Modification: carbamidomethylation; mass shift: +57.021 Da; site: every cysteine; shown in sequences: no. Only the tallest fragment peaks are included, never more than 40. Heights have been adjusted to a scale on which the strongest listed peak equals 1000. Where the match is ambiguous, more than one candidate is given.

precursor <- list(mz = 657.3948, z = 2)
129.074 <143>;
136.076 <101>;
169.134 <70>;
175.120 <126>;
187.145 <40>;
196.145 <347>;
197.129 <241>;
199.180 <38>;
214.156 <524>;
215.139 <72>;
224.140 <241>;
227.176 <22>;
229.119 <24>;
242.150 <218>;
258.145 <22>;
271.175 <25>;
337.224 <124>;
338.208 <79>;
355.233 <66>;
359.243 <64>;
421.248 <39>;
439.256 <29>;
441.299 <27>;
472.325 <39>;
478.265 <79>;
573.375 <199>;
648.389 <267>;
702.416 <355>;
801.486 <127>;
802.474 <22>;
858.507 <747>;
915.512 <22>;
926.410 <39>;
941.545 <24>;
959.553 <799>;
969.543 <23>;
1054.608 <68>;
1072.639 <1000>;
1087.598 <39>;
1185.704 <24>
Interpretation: QILTGVETLALR
Reliability: very strong, 99%
Calculated monoisotopic mass: 1312.7715 Da; Precursor error: +2.7 ppm; Matched intensity: 85%; Measured neutral mass: 1312.775 Da; Specificity: one end was not made by the enzyme
Fragment annotation:
y(1)+	175.120
internal-LT-CO	187.145
internal-LT-H2O	197.129
internal-IL-CO	199.180
a(2)+	214.156
internal-LT	215.139
b(2)-H2O+	224.140
internal-IL	227.176
internal-VE	229.119
b(2)+	242.150
internal-TGV	258.145
y(2)-NH3+	271.175
b(3)-H2O+	337.224
b(3)-NH3+	338.208
b(3)+	355.233
y(3)+	359.243
y(8)-NH3++	421.248
b(4)-NH3+	439.256
y(4)+	472.325
y(5)+	573.375
precursor-H2O++	648.389
y(6)+	702.416
y(7)+	801.486
y(8)+	858.507
y(9)-H2O+	941.545
y(9)+	959.553
y(10)+	1072.639

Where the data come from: Origin (species): Brucella abortus. Sample conditions: strain: 104-M; material: cells. Peptides were generated by digestion with trypsin. Instrument of acquisition: Q Exactive.